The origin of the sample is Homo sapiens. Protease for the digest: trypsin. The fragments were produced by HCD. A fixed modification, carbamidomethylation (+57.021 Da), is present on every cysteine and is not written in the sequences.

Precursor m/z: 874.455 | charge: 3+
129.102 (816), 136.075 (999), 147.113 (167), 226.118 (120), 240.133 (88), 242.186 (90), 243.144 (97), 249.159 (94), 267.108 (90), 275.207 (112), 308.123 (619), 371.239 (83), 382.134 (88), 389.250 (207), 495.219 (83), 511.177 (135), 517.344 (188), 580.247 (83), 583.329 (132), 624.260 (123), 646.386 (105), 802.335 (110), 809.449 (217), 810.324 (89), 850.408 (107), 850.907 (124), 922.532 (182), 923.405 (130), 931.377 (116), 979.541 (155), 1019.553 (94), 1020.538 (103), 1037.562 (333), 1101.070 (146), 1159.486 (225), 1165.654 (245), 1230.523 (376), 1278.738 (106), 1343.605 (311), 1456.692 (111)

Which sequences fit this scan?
{"SGYIDEHELDALLKDLYEKNKK": "99%"}

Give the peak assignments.
147.113 -> y1, 275.207 -> y2, 389.250 -> y3, 517.344 -> y4, 646.386 -> y5, 809.449 -> y6, 922.532 -> y7, 1037.562 -> y8, 1165.654 -> y9, 583.329 -> y9 2+, 1278.738 -> y10, 1101.070 -> y18 2+, 308.123 -> b3, 802.335 -> b7, 931.377 -> b8, 1159.486 -> b10, 580.247 -> b10 2+, 1230.523 -> b11, 1343.605 -> b12, 1456.692 -> b13, 850.408 -> b15 2+, 129.102 -> y1-H2O, 371.239 -> y3-H2O, 1019.553 -> y8-H2O, 1020.538 -> y8-NH3, 242.186 -> internal LK, 243.144 -> internal KN, 267.108 -> internal EH, 382.134 -> internal DEH, 495.219 -> internal IDEH, 511.177 -> internal DEHE, 136.075 -> Y immonium, 850.907 -> b15 2+ M+1

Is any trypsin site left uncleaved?
After K14, K19 and K21; 3 in total.

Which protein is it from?
Calretinin (CALB2, P22676), residues 212 to 233.